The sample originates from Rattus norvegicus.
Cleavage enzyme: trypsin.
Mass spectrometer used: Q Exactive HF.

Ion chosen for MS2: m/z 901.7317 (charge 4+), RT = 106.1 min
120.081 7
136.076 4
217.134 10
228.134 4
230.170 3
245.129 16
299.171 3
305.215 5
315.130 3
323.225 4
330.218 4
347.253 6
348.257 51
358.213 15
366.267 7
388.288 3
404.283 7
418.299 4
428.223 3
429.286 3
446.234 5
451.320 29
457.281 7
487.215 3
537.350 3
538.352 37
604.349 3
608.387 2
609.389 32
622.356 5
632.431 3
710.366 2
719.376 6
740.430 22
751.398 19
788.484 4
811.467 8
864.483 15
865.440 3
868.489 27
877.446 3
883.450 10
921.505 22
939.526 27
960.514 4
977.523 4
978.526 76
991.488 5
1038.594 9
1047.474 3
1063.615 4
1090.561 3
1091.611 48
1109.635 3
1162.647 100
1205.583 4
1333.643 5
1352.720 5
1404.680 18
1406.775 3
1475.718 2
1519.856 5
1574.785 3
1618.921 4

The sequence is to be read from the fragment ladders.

Precursor neutral mass is 3602.898 Da (m/z 901.7317, charge state 4+).

y ladder (C-terminus first), start = water + proton (19.018):
y1 451.320: +432.302 = K(+304.21)
y2 538.352: +87.032 = S
y3 609.389: +71.037 = A
y4 740.430: +131.041 = M
y5 811.467: +71.037 = A
y6 868.489: +57.022 = G
y7 939.526: +71.037 = A
y8 1038.594: +99.068 = V
y9 1109.635: +71.041 = A
y11 1352.720: +243.085 = maybe D + Q, or E + N, or G + W; order not shown
Gap between the last y ion and the whole peptide (MH+): 2251.18 = a stretch of undetermined residues

b series | from N-terminus | start H+ (1.007):
b1 404.283: +403.276 = V with the terminal +304.21
b3 622.356: +218.073 = maybe A + M(+15.99), or M + S; order not shown
b4 751.398: +129.042 = E
b5 864.483: +113.085 = L/I
b6 921.505: +57.022 = G
b7 978.526: +57.021 = G
b8 1091.611: +113.085 = L/I
b9 1162.647: +71.036 = A
b11 1406.775: +244.128 = maybe F + P, or L/I + M; order not shown
b12 1519.856: +113.081 = L/I
b13 1618.921: +99.065 = V

From b 1618.921, y 1352.720 and the neutral mass: 633.27 = a stretch of undetermined residues

Together the steps give [+304.2071]-V[218.073 Da]ELGGLA[244.128 Da]LV[633.27 Da][243.085 Da]AVAGAMASK[+304.2071], with each open stretch written as its mass. Leu and Ile weigh the same, so both are written L.

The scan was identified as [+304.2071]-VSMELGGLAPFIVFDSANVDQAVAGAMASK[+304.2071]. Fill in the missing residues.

218.073 Da is SM, whose residues add up to 218.073.
244.128 Da is PF, whose residues add up to 244.121.
633.27 Da is FDSANV, whose residues add up to 633.276.
243.085 Da is DQ, whose residues add up to 243.086.
Total: 3602.897 Da calculated, 3602.898 Da from the precursor.

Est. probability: 0.99
Assignments:
mz,ion
451.320,y1
538.352,y2
609.389,y3
740.430,y4
811.467,y5
868.489,y6
939.526,y7
1038.594,y8
1109.635,y9
1352.720,y11
404.283,b1
622.356,b3
751.398,b4
864.483,b5
921.505,b6
978.526,b7
1091.611,b8
1162.647,b9
1406.775,b11
1519.856,b12
1618.921,b13
604.349,b3-H2O
960.514,b7-H2O
1063.615,a8
217.134,PF-CO internal
228.134,LGG internal
245.129,PF internal
299.171,QAV internal
315.130,DQA internal
358.213,PFI internal
457.281,PFIV internal
719.376,PFIVFD internal
120.081,imm(F)
305.215,whole tag